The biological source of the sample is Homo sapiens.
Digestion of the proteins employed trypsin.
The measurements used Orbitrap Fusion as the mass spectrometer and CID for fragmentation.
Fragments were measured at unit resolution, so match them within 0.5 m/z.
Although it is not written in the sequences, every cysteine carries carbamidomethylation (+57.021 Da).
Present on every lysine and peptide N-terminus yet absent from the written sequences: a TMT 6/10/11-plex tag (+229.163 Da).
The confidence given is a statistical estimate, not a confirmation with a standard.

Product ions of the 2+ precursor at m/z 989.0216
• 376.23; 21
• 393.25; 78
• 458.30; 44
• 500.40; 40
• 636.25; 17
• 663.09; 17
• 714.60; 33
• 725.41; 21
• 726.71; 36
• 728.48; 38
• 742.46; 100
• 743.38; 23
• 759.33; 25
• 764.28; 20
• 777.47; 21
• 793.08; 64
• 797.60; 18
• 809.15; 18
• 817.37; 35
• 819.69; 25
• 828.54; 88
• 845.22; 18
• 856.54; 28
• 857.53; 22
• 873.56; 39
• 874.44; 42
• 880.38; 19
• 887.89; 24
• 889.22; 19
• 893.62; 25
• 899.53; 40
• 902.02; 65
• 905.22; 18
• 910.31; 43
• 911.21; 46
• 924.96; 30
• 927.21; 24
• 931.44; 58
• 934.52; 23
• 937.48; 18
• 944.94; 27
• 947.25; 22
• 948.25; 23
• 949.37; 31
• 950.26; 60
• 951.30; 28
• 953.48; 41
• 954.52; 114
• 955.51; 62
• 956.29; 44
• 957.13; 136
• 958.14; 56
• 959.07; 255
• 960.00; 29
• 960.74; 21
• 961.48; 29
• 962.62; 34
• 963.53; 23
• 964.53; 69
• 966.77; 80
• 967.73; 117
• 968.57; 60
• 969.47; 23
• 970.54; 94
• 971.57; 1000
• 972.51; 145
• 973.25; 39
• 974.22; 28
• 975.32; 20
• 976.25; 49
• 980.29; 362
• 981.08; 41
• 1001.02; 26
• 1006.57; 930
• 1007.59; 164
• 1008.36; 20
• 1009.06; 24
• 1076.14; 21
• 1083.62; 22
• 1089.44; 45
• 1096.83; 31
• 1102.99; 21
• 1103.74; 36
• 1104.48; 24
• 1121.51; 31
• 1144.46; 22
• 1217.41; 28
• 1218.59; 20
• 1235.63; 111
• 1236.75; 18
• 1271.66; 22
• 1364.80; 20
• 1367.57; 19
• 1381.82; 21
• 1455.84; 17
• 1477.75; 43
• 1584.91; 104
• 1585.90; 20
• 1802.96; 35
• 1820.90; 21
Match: NRLENDGATALAEAFR - 99%
PTMs: only the fixed ones
Error: +0.4 ppm
Bonds covered: 9 of 15
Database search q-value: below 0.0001
Source protein: Ran GTPase-activating protein 1 (RANGAP1, P46060)
Observed mass: 1976.029 Da
Labelled peaks: 393.25 [y3] | 777.47 [y7] | 1006.57 [y10] | 1121.51 [y11] | 1235.63 [y12] | 1477.75 [y14] | 500.40 [b2] | 742.46 [b4] | 856.54 [b5] | 971.57 [b6] | 1271.66 [b10] | 1455.84 [b12] | 1584.91 [b13] | 1802.96 [b15] | 376.23 [y3-NH3] | 931.44 [y9-H2O] | 1104.48 [y11-NH3] | 725.41 [b4-NH3] | 953.48 [b6-H2O] | 954.52 [b6-NH3] | 828.54 [a5] | 980.29 [parent-H2O++] | 743.38 [b4 13C] | 955.51 [b6-NH3 13C] | 972.51 [b6 13C] | 1007.59 [y10 13C] | 1236.75 [y12 13C] | 1585.90 [b13 13C]